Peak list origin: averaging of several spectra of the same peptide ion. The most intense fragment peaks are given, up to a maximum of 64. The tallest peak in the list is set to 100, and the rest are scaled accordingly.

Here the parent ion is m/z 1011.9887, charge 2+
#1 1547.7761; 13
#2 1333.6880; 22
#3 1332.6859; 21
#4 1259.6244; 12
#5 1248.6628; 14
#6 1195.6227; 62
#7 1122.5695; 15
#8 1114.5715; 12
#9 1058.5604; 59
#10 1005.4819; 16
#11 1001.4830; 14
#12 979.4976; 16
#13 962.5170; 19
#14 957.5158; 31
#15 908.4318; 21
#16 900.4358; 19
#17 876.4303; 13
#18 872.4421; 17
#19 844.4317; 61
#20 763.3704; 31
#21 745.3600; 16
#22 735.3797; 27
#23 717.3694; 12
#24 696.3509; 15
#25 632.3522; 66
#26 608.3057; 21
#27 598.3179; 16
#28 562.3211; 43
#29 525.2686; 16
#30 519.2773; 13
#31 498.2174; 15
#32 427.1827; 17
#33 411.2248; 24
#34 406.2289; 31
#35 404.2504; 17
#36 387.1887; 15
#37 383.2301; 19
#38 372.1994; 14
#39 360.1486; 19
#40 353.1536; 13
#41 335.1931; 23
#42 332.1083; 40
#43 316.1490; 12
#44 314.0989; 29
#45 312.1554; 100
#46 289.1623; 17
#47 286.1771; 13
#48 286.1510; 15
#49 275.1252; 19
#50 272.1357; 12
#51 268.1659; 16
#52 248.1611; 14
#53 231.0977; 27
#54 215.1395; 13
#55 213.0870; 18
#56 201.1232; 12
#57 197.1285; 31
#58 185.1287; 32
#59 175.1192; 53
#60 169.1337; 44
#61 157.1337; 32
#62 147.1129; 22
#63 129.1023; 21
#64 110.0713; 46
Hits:
1. PVDVN[+0.9840]THHTLPDFIM[+15.9949]NR | leaning, 75%
2. PVDVNTHHTLPDFIM[+15.9949]N[+0.9840]R | doubtful, 20%
The fragments leave the site open.
Protein's organism: Escherichia coli
Labelled peaks for the leading candidate:
110.0713  H immonium
169.1337  a2
175.1192  y1
197.1285  b2
272.1357  y2-17
289.1623  y2
312.1554  b3
316.1490  int. VN[+0.9840]T
372.1994  y3-64
383.2301  a4
411.2248  b4
632.3522  y5-64
696.3509  y5
844.4317  y7-64
908.4318  y7
957.5158  y8-64
1058.5604  y9-64
1122.5695  y9
1195.6227  y10-64
1259.6244  y10
1332.6859  y11-64
1333.6880  y11-64 isotope

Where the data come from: organism=Escherichia coli. The fragmentation method was HCD.